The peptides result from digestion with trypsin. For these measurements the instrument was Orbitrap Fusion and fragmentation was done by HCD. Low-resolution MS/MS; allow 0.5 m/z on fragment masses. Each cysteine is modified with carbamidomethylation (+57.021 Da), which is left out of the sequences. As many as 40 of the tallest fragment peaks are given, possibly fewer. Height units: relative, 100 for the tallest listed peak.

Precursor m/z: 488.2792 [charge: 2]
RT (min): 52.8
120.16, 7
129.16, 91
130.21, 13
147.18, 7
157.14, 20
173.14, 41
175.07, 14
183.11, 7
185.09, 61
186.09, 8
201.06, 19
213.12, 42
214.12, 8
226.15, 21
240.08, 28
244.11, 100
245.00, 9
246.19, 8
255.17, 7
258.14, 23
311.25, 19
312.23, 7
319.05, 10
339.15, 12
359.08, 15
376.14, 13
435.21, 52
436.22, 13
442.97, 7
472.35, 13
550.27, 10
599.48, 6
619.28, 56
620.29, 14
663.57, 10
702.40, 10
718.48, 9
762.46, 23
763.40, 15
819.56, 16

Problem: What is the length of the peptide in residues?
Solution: It contains 9 residues.

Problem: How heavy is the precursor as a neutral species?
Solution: 974.544 Da = 2 × (m/z − 1.00728).

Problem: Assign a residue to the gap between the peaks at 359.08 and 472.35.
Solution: The peaks are 113.27 apart, matching leucine or isoleucine (L/I) with residue mass 113.08.

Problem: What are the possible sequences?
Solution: GVTVFIDPK (99%)

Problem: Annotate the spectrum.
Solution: {"y2": 244.11, "a2": 129.16, "y5": 619.28, "b3-H2O": 240.08, "b3": 258.14, "y2-H2O": 226.15, "b2": 157.14, "y7": 819.56, "y3": 359.08, "y5 M+1": 620.29, "y4": 472.35, "b4-H2O": 339.15, "y6": 718.48, "immonium F": 120.16, "y1": 147.18, "b6-H2O": 599.48}